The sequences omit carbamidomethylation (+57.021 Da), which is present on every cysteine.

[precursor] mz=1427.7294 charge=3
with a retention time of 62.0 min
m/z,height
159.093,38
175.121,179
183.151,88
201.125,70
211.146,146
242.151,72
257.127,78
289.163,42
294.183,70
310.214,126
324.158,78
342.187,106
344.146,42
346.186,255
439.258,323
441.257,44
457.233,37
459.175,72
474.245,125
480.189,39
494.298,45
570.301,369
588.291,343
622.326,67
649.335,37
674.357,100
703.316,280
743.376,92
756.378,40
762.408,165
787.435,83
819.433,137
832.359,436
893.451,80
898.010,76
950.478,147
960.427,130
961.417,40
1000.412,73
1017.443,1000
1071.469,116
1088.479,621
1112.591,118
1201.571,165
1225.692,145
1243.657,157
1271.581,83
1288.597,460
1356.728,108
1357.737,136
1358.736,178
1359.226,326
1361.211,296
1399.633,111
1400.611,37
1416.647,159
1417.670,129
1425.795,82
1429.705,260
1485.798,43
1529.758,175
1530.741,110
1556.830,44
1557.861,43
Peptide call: PLVEPPEGPPVLSLQQLEAWDLDDILQSLAGQEDNQGNR (confidence 0.99)
Modifications: none; Chemical formula: C187H294N50O65; Precursor mass error: +10.0 ppm; Share of listed intensity explained: 68%; Backbone bonds with an ion: 22 of 38; From protein: Dynein axonemal assembly factor 8 (DNAAF8, Q8IYS4); Observed mass: 4280.166 Da
Peak identities:
ion	m/z
imm. W	159.093
y1	175.121
a2	183.151
internal LS	201.125
b2	211.146
internal LQ	242.151
internal QQ	257.127
y2	289.163
internal PPV	294.183
b3	310.214
internal EPP	324.158
internal DLD	344.146
y3	346.186
b4	439.258
internal LDDI	457.233
internal DLDD	459.175
y4	474.245
internal PPVLS	494.298
y5	588.291
y6	703.316
y14-18^2+	756.378
b7	762.408
b8	819.433
y7	832.359
y8	960.427
y9-17	1000.412
y9	1017.443
y10-17	1071.469
y10	1088.479
b11	1112.591
y11	1201.571
b12	1225.692
y12-17	1271.581
y12	1288.597
y13-17	1399.633
y13	1416.647
b14	1425.795
y14	1529.758

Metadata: Species: Homo sapiens. Peptides were fragmented with HCD.